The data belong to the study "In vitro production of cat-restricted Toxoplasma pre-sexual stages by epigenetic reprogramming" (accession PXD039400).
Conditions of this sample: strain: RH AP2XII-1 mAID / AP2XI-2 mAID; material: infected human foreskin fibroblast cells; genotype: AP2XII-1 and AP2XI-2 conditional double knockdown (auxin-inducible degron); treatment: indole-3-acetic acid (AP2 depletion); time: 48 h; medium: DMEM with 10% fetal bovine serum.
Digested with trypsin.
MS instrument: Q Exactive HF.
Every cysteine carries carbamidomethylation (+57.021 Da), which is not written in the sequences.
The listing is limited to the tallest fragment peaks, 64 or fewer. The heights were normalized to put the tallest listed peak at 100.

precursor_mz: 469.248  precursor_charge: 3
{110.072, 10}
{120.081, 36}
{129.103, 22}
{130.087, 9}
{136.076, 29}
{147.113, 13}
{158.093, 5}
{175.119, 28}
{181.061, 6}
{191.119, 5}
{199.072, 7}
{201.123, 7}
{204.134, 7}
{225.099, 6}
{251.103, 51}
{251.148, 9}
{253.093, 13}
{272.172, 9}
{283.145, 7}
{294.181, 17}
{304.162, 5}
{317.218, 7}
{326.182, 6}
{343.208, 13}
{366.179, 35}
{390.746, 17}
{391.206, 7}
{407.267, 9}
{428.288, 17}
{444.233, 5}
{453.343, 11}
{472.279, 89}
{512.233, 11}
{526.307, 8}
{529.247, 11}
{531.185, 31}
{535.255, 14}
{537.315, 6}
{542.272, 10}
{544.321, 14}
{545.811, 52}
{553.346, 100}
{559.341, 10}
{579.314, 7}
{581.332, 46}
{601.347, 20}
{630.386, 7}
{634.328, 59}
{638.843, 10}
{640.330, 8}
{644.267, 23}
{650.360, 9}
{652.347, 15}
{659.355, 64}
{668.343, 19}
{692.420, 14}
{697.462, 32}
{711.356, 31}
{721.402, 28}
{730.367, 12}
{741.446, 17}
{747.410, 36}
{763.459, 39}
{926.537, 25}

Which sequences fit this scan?
EDAFYARPLPAR - near certain, 99%

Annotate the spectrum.
y1 175.119
y3 343.208
y5 553.346
y7(2+) 390.746
y8(2+) 472.279
y9(2+) 545.811
y10(2+) 581.332
y11(2+) 638.843
y1-17 158.093
y3-17 326.182
y6-17 692.420
y7-17 763.459
imm(F) 120.081
imm(Y) 136.076

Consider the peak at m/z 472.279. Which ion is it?
Assignment for m/z 472.279: y8(2+), i.e. the last 8 residues (YARPLPAR), charge 2+.

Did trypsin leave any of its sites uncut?
The peptide contains none.

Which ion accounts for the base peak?
The peak at m/z 553.346 is the ion y5, which here means the last 5 residues (PLPAR), charge 1+.